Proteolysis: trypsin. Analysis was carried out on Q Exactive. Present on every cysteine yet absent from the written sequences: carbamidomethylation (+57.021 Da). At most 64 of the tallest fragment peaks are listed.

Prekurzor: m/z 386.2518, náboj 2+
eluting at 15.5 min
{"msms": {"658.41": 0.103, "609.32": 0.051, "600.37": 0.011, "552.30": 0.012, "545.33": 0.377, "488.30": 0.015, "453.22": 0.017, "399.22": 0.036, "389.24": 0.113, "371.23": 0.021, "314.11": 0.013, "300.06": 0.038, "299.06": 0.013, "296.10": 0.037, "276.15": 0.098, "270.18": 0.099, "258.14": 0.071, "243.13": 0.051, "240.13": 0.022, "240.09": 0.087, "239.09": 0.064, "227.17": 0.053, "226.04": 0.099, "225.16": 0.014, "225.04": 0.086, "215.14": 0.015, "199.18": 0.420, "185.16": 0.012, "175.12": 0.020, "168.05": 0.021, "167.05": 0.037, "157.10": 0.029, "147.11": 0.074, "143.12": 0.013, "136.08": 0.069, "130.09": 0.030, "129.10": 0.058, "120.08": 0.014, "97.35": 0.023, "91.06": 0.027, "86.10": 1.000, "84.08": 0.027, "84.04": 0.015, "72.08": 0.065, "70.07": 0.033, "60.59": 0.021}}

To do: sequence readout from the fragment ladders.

The neutral mass is 770.489 Da for the 2+ precursor at m/z 386.2518.

The y series goes from the C-terminus, and its starting value is water plus a proton (19.018):
y1 147.11: +128.09 = K
y2 276.15: +129.04 = E
y3 389.24: +113.09 = L/I
y4 488.30: +99.06 = V
y5 545.33: +57.03 = G
y6 658.41: +113.08 = L/I
From the final y ion to the full peptide (MH+): 113.09 = L/I

So the match is LIGVLEK, and its mass works out to 770.490 Da. The masses do not tell L from I, so that choice is not read from the ladders.

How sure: very high
Peak annotations:
m/z 86.10: L/I immonium
m/z 199.18: a_2
m/z 545.33: y_5
m/z 389.24: y_3
m/z 658.41: y_6
m/z 270.18: int IGV
m/z 276.15: y_2
m/z 147.11: y_1
m/z 258.14: y_2-H2O
m/z 72.08: V immonium
m/z 129.10: y_1-H2O
m/z 227.17: b_2
m/z 243.13: int LE
m/z 399.22: int GVLE
m/z 130.09: y_1-NH3
m/z 157.10: int GV
m/z 84.08: K-NH3 immonium
m/z 371.23: y_3-H2O
m/z 488.30: y_4
m/z 84.04: E-H2O immonium
m/z 215.14: int LE-CO